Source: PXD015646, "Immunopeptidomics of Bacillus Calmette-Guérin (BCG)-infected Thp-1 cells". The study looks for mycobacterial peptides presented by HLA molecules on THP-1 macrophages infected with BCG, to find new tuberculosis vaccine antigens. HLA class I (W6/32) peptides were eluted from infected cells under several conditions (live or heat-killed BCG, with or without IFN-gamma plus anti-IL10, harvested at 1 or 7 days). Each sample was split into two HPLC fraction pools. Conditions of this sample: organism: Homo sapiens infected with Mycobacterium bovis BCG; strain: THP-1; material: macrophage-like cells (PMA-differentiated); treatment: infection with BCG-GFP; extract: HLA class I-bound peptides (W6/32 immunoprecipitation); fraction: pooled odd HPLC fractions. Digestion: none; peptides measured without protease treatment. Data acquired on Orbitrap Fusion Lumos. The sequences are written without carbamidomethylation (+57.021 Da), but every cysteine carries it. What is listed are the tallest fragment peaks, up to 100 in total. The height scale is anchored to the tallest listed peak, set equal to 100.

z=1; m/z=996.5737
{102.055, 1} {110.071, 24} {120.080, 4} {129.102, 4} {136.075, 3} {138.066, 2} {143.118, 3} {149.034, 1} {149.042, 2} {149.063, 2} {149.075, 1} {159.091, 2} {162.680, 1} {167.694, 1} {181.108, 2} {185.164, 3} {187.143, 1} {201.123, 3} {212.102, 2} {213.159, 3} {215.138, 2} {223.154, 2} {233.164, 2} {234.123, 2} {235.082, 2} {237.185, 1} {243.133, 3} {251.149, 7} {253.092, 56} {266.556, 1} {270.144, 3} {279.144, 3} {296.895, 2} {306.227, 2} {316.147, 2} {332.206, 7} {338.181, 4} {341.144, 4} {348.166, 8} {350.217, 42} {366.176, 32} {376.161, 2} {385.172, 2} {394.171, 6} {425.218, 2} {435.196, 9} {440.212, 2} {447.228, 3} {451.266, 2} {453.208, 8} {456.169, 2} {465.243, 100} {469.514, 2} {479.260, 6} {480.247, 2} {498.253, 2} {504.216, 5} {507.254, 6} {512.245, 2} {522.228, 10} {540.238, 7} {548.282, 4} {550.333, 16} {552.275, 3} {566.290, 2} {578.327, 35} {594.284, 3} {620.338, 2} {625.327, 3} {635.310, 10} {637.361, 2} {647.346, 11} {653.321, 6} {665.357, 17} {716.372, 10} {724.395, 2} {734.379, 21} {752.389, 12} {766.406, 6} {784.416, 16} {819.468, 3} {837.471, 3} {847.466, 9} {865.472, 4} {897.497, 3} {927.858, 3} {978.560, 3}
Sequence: VLHDISSLL
Match probability: 0.99
Calculated monoisotopic mass: 995.5651 Da
Cleavages seen: 8 of 8
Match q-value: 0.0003
Annotation: 784.416 (y7); 897.497 (y8); 213.159 (b2); 350.217 (b3); 465.243 (b4); 578.327 (b5); 665.357 (b6); 752.389 (b7); 865.472 (b8); 766.406 (y7-H2O); 447.228 (b4-H2O); 647.346 (b6-H2O); 734.379 (b7-H2O); 847.466 (b8-H2O); 185.164 (a2); 550.333 (a5); 637.361 (a6); 724.395 (a7); 978.560 (precursor-H2O); 201.123 (IS internal); 223.154 (LH-CO internal); 251.149 (LH internal); 253.092 (HD internal); 316.147 (DIS internal); 366.176 (LHD internal); 453.208 (HDIS internal); 479.260 (LHDI internal); 110.071 (immonium H)